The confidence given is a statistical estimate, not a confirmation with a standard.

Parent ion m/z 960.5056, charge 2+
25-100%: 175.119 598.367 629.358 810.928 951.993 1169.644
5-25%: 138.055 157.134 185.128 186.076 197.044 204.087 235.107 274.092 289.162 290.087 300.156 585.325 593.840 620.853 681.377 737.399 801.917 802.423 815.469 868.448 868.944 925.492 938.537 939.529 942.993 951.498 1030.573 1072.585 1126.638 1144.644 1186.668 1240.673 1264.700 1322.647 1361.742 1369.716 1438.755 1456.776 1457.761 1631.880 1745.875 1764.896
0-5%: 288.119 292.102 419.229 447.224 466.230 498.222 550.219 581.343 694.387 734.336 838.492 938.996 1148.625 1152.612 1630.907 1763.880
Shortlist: {"ALDFSEAPSFTRPLVNR": 0.99}
Mods: none | Precursor neutral mass: 1918.997 Da
Peak annotations: 175.12 (y1 +R), 289.16 (y2 +N), 598.37 (y5 +PLV), 1186.67 (y10), 593.84 (y10 2+), 629.36 (y11 2+ +A), 737.40 (y13 2+ +SE), 810.93 (y14 2+ +F), 868.45 (y15 2+ +D), 185.13 (b2 +AL), 300.16 (b3 +D), 447.22 (b4 +F), 734.34 (b7 +SEA), 1322.65 (b12), 1745.88 (b16), 581.34 (y5-NH3), 838.49 (y7-NH3), 1072.59 (y9-NH3), 1169.64 (y10-NH3), 585.33 (y10-NH3 2+), 1240.67 (y11-NH3), 1369.72 (y12-NH3), 801.92 (y14-H2O 2+), 802.42 (y14-NH3 2+), 157.13 (a2), 419.23 (a4), 951.50 (parent-H2O 2+), 951.99 (parent-NH3 2+), 235.11 (int. FS), 288.12 (int. SEA), 868.94 (y15 2+ 13C)

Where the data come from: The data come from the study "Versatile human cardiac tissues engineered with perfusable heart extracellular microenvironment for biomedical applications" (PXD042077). Sample from Sus scrofa domesticus. Recorded for this sample: material: decellularized heart extracellular matrix hydrogel. The peptides come from proteins digested with trypsin. Mass spectrometer: Q Exactive HF. Fragmentation method: HCD.